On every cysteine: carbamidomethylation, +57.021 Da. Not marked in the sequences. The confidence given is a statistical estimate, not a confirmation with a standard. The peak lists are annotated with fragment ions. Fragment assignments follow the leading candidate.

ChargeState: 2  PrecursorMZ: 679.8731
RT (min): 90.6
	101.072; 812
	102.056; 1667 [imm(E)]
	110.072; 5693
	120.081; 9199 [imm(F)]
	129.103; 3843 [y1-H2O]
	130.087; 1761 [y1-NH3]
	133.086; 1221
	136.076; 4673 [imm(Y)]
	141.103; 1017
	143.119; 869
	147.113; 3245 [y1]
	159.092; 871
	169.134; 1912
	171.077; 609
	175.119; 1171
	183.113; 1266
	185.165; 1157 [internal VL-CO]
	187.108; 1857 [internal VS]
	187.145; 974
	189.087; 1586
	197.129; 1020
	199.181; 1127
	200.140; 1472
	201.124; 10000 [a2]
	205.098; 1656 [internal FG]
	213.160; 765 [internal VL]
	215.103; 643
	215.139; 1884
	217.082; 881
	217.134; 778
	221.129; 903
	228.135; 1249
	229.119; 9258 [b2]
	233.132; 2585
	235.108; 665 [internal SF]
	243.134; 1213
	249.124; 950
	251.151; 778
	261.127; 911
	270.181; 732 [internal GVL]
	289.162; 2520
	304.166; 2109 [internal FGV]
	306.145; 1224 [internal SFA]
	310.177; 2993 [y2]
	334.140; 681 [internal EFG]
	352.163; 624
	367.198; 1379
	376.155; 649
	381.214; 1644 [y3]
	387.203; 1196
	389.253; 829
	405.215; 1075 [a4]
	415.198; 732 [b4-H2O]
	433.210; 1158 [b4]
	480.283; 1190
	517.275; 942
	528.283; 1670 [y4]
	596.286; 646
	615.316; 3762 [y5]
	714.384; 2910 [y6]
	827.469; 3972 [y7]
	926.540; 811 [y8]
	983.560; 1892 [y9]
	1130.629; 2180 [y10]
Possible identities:
1) VEFGVLVSFAYK, probability 0.99
Chemical formula: C67H99N13O17
Error: +2.5 ppm
Intensity explained: 64%
Bonds covered: 10 of 11

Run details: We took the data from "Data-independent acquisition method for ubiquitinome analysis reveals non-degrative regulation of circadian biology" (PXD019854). Organism(s): Homo sapiens. Sample details: strain: U2OS; material: cells; treatment: MG132 (proteasome inhibitor); dose: 10 µM; time: 4 h; medium: DMEM with 10% fetal bovine serum; extract: diGly (K-ε-GG) antibody enrichment; fraction: pool P1. Proteins were proteolysed with trypsin. MS2 spectra: HCD, acquired on Q Exactive.